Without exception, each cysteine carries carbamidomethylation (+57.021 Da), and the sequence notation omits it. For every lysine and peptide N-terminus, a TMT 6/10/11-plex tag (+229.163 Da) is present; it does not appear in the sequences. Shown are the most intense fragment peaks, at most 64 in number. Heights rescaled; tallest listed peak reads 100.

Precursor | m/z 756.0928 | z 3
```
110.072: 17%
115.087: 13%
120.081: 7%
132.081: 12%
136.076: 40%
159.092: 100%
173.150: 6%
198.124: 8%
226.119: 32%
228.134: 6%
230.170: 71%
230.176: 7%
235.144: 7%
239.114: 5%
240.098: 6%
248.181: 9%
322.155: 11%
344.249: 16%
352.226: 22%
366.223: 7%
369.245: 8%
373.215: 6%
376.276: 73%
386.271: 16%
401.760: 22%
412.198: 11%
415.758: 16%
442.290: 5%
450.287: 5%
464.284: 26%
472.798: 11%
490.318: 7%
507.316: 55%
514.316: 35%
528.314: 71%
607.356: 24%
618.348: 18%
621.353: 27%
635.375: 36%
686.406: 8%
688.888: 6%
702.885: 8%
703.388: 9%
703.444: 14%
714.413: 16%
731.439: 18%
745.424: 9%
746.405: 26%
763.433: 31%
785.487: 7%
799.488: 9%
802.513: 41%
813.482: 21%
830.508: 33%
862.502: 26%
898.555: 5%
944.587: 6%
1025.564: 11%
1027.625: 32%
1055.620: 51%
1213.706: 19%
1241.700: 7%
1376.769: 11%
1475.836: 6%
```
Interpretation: RPTFVPQWYVQQMK
P(correct): 99%
Mods: only the fixed ones
Molecular formula: C101[13C]8H166N24[15N]2O24S
Monoisotopic mass: 2265.2498 Da
Explained intensity: 76%
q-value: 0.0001
Protein match: Zinc finger CCCH-type antiviral protein 1 (ZC3HAV1, Q7Z2W4)
Organism: Homo sapiens
Neutral mass: 2265.257 Da
Peak labels:
120.081 immonium F
136.076 immonium Y
159.092 immonium W
198.124 int. PQ-28
226.119 int. PQ
228.134 int. VQ
230.170 whole tag
366.223 b4^2+
376.276 y1
386.271 b1
412.198 int. PQW
415.758 b5^2+
464.284 b6^2+
507.316 y2
528.314 b7^2+
618.348 y3-17
621.353 b8^2+
635.375 y3
702.885 b9^2+
703.388 b9^2+ 13C
703.444 a4
714.413 b4-17
731.439 b4
745.424 y4-18
746.405 y4-17
763.433 y4
802.513 a5
813.482 b5-17
830.508 b5
862.502 y5
1025.564 y6
1027.625 a7
1055.620 b7
1213.706 a8
1241.700 b8

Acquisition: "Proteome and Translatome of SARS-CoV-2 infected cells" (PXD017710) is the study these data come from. The sample was taken from Homo sapiens. Experimental condition: run type: fraction series; material: cells; fraction: 8. Peptides were generated by digestion with trypsin. Which instrument and fragmentation? Q Exactive HF and HCD.